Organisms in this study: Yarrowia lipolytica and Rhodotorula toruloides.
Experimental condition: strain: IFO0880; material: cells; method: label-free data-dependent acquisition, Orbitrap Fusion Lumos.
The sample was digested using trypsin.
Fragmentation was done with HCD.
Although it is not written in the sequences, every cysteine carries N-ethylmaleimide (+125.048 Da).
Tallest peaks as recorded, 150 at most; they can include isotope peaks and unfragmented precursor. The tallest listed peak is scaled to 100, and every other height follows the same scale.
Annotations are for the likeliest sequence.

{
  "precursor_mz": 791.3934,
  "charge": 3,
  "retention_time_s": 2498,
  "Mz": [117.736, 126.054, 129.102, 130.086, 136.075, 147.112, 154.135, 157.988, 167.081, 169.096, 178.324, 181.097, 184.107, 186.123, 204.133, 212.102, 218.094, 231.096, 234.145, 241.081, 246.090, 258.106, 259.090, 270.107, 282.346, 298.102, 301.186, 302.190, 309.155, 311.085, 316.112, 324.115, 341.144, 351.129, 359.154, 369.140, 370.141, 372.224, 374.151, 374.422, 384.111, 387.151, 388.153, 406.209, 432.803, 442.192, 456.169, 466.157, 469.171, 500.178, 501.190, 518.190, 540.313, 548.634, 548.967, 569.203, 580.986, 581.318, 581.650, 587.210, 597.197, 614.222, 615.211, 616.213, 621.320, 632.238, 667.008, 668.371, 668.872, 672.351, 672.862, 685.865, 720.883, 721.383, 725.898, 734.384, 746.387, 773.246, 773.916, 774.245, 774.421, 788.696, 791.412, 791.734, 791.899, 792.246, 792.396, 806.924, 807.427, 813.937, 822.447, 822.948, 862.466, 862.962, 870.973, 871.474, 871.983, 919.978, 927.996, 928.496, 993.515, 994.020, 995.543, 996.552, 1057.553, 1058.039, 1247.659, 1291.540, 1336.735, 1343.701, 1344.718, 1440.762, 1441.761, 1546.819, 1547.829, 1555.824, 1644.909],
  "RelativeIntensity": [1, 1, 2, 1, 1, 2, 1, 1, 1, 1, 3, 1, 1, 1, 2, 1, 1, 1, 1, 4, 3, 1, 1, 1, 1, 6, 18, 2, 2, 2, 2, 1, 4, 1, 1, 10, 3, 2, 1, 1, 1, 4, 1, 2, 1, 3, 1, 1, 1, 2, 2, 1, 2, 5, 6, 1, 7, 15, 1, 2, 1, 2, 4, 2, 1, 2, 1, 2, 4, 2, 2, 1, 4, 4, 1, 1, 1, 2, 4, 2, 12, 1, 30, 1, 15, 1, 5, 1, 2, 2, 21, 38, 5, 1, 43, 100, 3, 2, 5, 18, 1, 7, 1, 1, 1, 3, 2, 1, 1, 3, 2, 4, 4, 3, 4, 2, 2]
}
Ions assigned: y1-H2O 129.102, y1-NH3 130.086, y1 147.112, y2-H2O 186.123, y2 204.133, a2 231.096, b2-H2O 241.081, EGA internal 258.106, b2 259.090, b3-H2O 298.102, y3 301.186, y3 13C 302.190, NPP internal 309.155, b3 316.112, a4 359.154, b4-H2O 369.140, b4-H2O 13C 370.141, y4 372.224, GAMN internal 374.151, b4 387.151, b4 13C 388.153, NPPP internal 406.209, b5-H2O 500.178, b5 518.190, y6 540.313, b6-H2O 614.222, b6-NH3 615.211, b6-NH3 13C 616.213, b6 632.238, y14++ 668.371, y16++ 773.916, y17-NH3++ 813.937, y17++ 822.447, y17++ 13C 822.948, y18-NH3++ 862.466, y18-NH3++ 13C 862.962, y18++ 870.973, y19++ 927.996, y20++ 993.515, y11 995.543, y11 13C 996.552, y22++ 1057.553, y16 1546.819, y16 13C 1547.829
Possible identities:
* EEGAMNPPPNPSRPGLSTPAAPGK [near certain, 99%]
Calculated mass: 2371.1590 Da; Mass error: -0.3 ppm; Bonds covered: 14 of 23; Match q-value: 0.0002; Measured neutral mass: 2371.158 Da; Order not shown by the fragments: P9-N10, P11-R13, P14-T18, P19-A20